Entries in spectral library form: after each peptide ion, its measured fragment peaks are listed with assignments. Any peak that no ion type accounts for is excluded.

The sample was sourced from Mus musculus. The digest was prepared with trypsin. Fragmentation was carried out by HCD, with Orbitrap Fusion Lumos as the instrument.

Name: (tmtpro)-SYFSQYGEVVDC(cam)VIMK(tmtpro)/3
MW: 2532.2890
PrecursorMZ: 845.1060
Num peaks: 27
120.081 11 imm. F
136.076 41 imm. Y
187.072 13 GE internal
216.097 7 SQ internal
221.092 9 YG internal
276.066 9 DC(cam) internal
286.140 8 GEV internal
305.215 14 cleaved tag
350.135 22 YGE internal
375.133 12 VDC(cam) internal
392.248 12 b_1
451.320 79 y_1
555.312 29 b_2
582.361 87 y_2
695.446 69 y_3
702.379 43 b_3
789.412 20 b_4
794.516 13 y_4
899.458 15 b_5-H2O
917.470 100 b_5
954.544 7 y_5
1069.578 16 y_6
1080.534 23 b_6
1137.559 11 b_7
1168.645 8 y_7
1266.597 41 b_8
1365.668 12 b_9
Confidence in the match: secure, 99%

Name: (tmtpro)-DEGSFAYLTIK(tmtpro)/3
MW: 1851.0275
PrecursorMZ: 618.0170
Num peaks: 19
120.081 47 imm. F
136.076 73 imm. Y
187.144 12 LT-CO internal
215.139 7 LT internal
305.214 7 cleaved tag
420.243 9 b_1
451.320 95 y_1
564.405 43 y_2
606.306 6 b_3
665.453 47 y_3
675.328 33 b_4-H2O
693.338 44 b_4
778.538 10 y_4
812.415 9 a_5
822.396 9 b_5-H2O
840.407 39 b_5
911.445 100 b_6
1046.512 8 a_7
1074.508 30 b_7
Confidence in the match: secure, 99%